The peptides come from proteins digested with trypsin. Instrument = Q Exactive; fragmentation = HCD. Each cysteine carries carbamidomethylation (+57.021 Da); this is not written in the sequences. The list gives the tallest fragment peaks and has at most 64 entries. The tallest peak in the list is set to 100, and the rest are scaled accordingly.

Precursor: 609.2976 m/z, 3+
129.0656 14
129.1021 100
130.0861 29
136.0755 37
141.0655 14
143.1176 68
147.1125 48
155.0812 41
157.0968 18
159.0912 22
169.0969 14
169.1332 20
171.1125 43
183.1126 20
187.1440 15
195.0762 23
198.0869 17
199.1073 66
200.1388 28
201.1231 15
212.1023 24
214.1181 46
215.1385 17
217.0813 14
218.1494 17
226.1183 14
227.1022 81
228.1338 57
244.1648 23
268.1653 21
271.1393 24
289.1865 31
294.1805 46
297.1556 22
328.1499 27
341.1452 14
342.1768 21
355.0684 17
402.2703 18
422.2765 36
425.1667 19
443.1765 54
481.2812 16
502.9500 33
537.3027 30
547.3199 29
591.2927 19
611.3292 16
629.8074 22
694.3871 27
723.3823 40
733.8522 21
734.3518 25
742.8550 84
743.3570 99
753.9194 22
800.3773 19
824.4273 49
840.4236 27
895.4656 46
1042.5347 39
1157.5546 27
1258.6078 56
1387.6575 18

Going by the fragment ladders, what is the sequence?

For precursor m/z 609.2976 and charge 3+: neutral mass 1824.871 Da.

y series, C-terminal residue first, counted from water plus a proton (19.018):
y1 147.1125: +128.0947 = K
y2 294.1805: +147.0680 = F
y3 422.2765: +128.0960 = K
y4 537.3027: +115.0262 = D
y5 723.3823: +186.0796 = W
y6 824.4273: +101.0450 = T
y7 895.4656: +71.0383 = A
y8 1042.5347: +147.0691 = F
y9 1157.5546: +115.0199 = D
y10 1258.6078: +101.0532 = T
y11 1387.6575: +129.0497 = E
MH+ minus the last y ion: 438.22 = a gap, left open

b ladder as read from the N-terminus, with a proton (1.007) as the base:
b 129.0656: +128.0583 = a gap consistent with Q, or A + G
b 228.1338: +99.0682 = V
b 342.1768: +114.0430 = N

Across the two ladders, b 342.1768 to the complement of y 1387.6575: 97.05 = P

So far the sequence reads (128.0583 Da)VNPETDFATWDKFK, with masses in place of the unread parts.

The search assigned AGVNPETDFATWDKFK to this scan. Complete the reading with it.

128.0583 = AG (calculated 128.059)
Its calculated mass is 1824.868 Da, and the precursor gives 1824.871.

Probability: 99%
Peak annotations:
  147.1125 y1+
  294.1805 y2+
  422.2765 y3+
  537.3027 y4+
  723.3823 y5+
  824.4273 y6+
  895.4656 y7+
  1042.5347 y8+
  1157.5546 y9+
  1258.6078 y10+
  629.8074 y10++
  1387.6575 y11+
  742.8550 y12++
  129.0656 b2+
  228.1338 b3+
  342.1768 b4+
  129.1021 y1-H2O+
  130.0861 y1-NH3+
  733.8522 y12-H2O++
  200.1388 a3+
  271.1393 GVN internal
  328.1499 PET internal
  341.1452 NPE internal
  443.1765 PETD internal
  159.0912 immonium W
  734.3518 y12-H2O++ M+1
  743.3570 y12++ M+1